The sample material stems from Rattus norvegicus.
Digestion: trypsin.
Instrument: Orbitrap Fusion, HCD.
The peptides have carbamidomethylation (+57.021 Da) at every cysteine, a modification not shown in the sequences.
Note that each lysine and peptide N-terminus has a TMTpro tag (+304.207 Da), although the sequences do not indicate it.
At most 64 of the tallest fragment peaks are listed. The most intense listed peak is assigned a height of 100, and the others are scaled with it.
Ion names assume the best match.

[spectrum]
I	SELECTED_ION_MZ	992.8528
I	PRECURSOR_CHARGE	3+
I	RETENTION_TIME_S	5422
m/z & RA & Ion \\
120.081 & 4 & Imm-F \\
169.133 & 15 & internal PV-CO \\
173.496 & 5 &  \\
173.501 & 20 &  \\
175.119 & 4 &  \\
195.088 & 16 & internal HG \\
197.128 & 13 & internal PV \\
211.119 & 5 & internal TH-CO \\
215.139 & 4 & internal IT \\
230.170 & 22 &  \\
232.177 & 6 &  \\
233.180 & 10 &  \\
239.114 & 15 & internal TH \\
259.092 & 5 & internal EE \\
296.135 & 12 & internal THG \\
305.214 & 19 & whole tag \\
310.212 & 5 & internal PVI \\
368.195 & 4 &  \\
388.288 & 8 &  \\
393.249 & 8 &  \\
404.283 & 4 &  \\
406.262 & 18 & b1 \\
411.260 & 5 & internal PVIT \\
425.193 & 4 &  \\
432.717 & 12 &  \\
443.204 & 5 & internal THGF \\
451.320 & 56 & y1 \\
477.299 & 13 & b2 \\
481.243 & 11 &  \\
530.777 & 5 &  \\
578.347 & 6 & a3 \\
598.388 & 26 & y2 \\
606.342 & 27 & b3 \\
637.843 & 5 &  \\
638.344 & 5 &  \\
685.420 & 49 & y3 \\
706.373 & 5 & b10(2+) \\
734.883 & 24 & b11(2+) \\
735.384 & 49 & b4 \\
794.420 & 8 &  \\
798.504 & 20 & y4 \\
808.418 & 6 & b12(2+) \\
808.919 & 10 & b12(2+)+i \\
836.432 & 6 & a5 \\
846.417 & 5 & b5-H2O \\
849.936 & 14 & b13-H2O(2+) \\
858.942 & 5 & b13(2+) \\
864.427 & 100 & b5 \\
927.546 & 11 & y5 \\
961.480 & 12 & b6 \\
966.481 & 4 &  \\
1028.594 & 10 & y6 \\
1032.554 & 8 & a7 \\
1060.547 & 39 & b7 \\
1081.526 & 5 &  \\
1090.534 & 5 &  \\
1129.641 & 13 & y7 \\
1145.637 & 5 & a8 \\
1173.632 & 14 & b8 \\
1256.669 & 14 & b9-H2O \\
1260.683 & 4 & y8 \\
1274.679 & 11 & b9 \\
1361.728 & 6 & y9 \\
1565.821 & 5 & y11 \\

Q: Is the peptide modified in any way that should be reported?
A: No, none to report.

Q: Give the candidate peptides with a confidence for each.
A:
* TAEEEPVITHGFTMTTEISFK [near certain]

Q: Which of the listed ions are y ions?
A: y1, y2, y3, y4, y5, y6, y7, y8, y9 and y11.

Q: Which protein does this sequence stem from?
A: 1-phosphatidylinositol 4,5-bisphosphate phosphodiesterase beta-1 (Plcb1, P10687), residues 369 to 389.

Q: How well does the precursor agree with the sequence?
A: The error is -2.7 ppm, given a calculated m/z of 992.8555.

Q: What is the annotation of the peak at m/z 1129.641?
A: m/z: 1129.641 | Ion: y7 | Description: the last 7 residues (TTEISFK), charge 1+